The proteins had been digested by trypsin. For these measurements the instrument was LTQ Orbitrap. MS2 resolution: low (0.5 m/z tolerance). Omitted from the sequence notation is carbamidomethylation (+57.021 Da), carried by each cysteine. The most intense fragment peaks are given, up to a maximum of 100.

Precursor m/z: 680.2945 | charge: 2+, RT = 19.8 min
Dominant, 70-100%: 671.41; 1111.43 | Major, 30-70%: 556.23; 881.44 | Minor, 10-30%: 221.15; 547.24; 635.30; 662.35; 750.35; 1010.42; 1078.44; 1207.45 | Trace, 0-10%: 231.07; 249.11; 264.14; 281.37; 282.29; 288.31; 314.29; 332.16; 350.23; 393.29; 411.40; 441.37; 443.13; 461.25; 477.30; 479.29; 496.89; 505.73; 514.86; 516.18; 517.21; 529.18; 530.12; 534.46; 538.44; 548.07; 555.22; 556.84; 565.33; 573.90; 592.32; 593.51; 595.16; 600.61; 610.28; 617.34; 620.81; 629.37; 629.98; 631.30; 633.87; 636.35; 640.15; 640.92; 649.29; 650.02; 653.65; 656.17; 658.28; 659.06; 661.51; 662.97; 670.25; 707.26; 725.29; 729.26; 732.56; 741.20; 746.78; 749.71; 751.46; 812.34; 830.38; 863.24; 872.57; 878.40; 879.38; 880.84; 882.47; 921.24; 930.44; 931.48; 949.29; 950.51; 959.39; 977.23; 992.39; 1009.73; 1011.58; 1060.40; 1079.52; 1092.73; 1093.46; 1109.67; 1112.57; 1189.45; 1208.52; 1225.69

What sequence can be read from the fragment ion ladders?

The precursor at m/z 680.2945 with charge 2+ has a neutral mass of 1358.574 Da.

From the C-terminus, the y series, with water plus one proton (19.018) as its origin:
y? 282.29: +263.27 = a gap, left open
y? 635.30: +353.01 = a gap, left open
y? 750.35: +115.05 = D
y? 881.44: +131.09 = M
y? 1010.42: +128.98 = E
y? 1111.43: +101.01 = T
Between the last y ion and the whole peptide (MH+): 248.15 = tentatively F + T, or M(+15.99) + T, order unknown

b series, N-terminal residue first, counted from a proton (1.007):
b2 249.11: +248.10 = tentatively F + T, or M(+15.99) + T, order unknown
b3 350.23: +101.12 = T
b4 479.29: +129.06 = E
b6 725.29: +246.00 = tentatively D + M, or F + V, or M(+15.99) + V, order unknown
b7 812.34: +87.05 = S
b8 949.29: +136.95 = H
b9 1078.44: +129.15 = E
b10 1207.45: +129.01 = E
Delta (MH+ - H2O - last b): 134.12 = a gap, left open

From these steps alone: [gap 248.10]TEMDSHEE[gap 134.12].

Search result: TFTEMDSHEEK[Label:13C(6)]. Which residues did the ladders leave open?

248.10 Da is TF, whose residues add up to 248.116.
134.12 Da is K[Label:13C(6)], whose residues add up to 134.115.
Its calculated mass is 1358.576 Da, and the precursor gives 1358.574.

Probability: 0.99
Peak identities:
ion	m/z
y2	282.29
y5	635.30
y6	750.35
y7	881.44
y8	1010.42
y9	1111.43
y9²⁺	556.23
y10²⁺	629.98
b2	249.11
b3	350.23
b4	479.29
b6	725.29
b7	812.34
b8	949.29
b9	1078.44
b10	1207.45
y2-H2O	264.14
y3-H2O	393.29
y8-H2O	992.39
y9-H2O	1093.46
y9-H2O²⁺	547.24
b2-H2O	231.07
b3-H2O	332.16
b4-H2O	461.25
b5-H2O	592.32
b6-H2O	707.26
b9-H2O	1060.40
a2	221.15
parent-H2O²⁺	671.41
b5-H2O 13C	593.51
y5 13C	636.35
y6 13C	751.46
y7 13C	882.47
y8 13C	1011.58
b9 13C	1079.52
y9 13C	1112.57
b10 13C	1208.52